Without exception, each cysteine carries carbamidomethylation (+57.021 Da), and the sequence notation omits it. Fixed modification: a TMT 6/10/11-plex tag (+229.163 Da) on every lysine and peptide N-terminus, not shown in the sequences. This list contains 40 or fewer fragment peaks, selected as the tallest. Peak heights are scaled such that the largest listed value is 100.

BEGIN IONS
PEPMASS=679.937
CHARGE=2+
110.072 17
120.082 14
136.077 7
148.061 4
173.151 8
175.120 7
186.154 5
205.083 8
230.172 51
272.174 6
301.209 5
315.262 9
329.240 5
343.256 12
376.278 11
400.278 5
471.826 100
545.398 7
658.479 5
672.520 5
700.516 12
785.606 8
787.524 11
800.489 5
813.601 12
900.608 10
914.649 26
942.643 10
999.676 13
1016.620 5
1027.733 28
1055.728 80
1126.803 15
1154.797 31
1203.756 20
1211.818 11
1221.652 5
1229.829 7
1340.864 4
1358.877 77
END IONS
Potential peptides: {"IKLELVGE": "near certain"}
Chemical formula: C57[13C]8H113N11[15N]2O17
Calculated mass: 1357.8586 Da
Matched intensity: 74%
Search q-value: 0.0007
Protein match: ABC-type transporter, periplasmic component: HAAT family (livK2, Q0K7B6)
Taxon: Cupriavidus necator
Neutral mass: 1357.859 Da
Ion assignments: y(1) at 148.06 | y(2) at 205.08 | whole tag at 230.17 | a(1) at 315.26 | b(1) at 343.26 | b(4)++ at 471.83 | a(2) at 672.52 | b(2) at 700.52 | a(3) at 785.61 | b(3) at 813.60 | a(4) at 914.65 | b(4) at 942.64 | y(7) at 1016.62 | a(5) at 1027.73 | b(5) at 1055.73 | a(6) at 1126.80 | b(6) at 1154.80 | b(7) at 1211.82 | p at 1358.88

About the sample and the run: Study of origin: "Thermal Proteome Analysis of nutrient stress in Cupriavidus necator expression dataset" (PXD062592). The sample under study is from Cupriavidus necator H16. Sample details: strain: H16; material: cells. Digestion: trypsin. For these measurements the instrument was Q Exactive. Fragments with a clear isotope pattern were recalculated as singly charged ions.